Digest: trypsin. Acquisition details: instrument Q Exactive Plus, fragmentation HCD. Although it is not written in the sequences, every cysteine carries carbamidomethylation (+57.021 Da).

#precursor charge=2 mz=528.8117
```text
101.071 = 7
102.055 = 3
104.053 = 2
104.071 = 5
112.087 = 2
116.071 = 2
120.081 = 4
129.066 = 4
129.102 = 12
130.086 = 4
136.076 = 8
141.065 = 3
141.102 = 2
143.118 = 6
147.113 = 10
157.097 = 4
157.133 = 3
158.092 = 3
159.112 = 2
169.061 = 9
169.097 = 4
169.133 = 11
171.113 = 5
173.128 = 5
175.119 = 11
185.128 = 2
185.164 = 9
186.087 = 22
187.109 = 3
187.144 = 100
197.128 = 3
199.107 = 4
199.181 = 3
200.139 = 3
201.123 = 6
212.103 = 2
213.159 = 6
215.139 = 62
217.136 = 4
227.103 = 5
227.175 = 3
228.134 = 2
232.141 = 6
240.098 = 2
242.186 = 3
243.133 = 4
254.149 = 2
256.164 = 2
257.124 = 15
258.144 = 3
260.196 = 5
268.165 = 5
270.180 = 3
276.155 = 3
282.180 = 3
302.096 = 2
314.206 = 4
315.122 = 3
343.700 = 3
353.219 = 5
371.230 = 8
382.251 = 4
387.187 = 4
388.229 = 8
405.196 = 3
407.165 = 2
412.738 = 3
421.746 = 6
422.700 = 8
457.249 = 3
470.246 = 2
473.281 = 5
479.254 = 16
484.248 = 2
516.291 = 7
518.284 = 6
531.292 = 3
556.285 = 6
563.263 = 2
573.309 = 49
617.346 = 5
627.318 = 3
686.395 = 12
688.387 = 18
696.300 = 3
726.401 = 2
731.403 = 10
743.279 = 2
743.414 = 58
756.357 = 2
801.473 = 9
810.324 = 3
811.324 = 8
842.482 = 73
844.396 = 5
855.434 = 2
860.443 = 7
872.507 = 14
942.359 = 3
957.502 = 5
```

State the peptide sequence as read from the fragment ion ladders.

The precursor ion (m/z 528.8117, charge 2+) has a neutral mass of 1055.609 Da.

y ions: C-terminus first, starting mass water plus a proton (19.018):
y1 175.119: +156.101 = R
y2 232.141: +57.022 = G
y(n) 388.229: +156.088 = a gap, perhaps R, or G + V
y(n) 516.291: +128.062 = Q
y(n) 573.309: +57.018 = G
y(n) 686.395: +113.086 = L/I
y(n) 743.414: +57.019 = G
y(n) 842.482: +99.068 = V
Interval from the last y ion to the full peptide (MH+): 214.13 = a gap, perhaps L/I + T

b series, read from the N-terminus, starting from a proton (1.007):
b2 215.139: +214.132 = a gap, perhaps L/I + T
b3 314.206: +99.067 = V
b4 371.230: +57.024 = G

The steps fix (214.132 Da)VGLGQ(156.088 Da)GR, where a mass stands for residues that they leave open. Read L as L or I.

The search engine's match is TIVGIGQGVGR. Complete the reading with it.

214.132 = TI (calculated 214.132)
156.088 = GV (calculated 156.090)
Total: 1055.609 Da calculated, 1055.609 Da from the precursor.

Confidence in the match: firm, 99%
Annotated peaks: 101.071 is Imm-Q | 112.087 is Imm-R-NH3 | 129.102 is internal VG-CO | 143.118 is internal GI-CO | 157.097 is internal VG | 158.092 is y1-NH3+ | 171.113 is internal GI | 175.119 is y1+ | 185.164 is internal IV-CO | 186.087 is internal GQ | 187.144 is a2+ | 197.128 is b2-H2O+ | 213.159 is internal IV | 215.139 is b2+ | 228.134 is internal GIG | 232.141 is y2+ | 270.180 is internal IVG | 314.206 is b3+ | 343.700 is y7++ | 353.219 is b4-H2O+ | 371.230 is b4+ | 388.229 is y4+ | 421.746 is y9++ | 516.291 is y5+ | 556.285 is y6-NH3+ | 573.309 is y6+ | 686.395 is y7+ | 743.414 is y8+ | 842.482 is y9+